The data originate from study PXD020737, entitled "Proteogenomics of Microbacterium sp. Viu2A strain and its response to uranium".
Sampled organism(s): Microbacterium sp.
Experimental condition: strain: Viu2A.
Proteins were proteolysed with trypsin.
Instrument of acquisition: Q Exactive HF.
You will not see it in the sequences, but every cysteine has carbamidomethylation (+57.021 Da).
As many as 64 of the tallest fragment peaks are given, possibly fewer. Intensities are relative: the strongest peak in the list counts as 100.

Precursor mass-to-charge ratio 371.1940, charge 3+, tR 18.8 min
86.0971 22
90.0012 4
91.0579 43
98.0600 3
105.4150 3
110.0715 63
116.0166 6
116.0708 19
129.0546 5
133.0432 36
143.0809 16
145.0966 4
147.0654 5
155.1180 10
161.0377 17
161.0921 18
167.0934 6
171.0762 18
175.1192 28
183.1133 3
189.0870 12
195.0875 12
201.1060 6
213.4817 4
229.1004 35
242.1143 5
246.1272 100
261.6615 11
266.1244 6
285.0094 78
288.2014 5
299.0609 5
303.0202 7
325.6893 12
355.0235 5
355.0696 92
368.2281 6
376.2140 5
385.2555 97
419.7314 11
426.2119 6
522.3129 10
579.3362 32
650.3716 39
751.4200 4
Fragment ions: {"y1": 175.1192, "y2": 288.2014, "y3": 385.2555, "y4": 522.3129, "y4++": 261.6615, "y5": 579.3362, "y6": 650.3716, "y6++": 325.6893, "y7": 751.4200, "y7++": 376.2140, "y8++": 419.7314, "y3-NH3": 368.2281, "a1": 133.0432, "a2": 246.1272, "int. ST-CO": 161.0921, "int. GH-CO": 167.0934, "int. ST-H2O": 171.0762, "int. ST": 189.0870, "int. GH": 195.0875, "int. AGH": 266.1244, "imm L/I": 86.0971, "imm H": 110.0715}
Shortlist:
- CLSTAGHPIR - 99%
Formula: C46H78N16O14S; Bonds covered: 8 of 9; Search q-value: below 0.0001; Observed mass: 1110.560 Da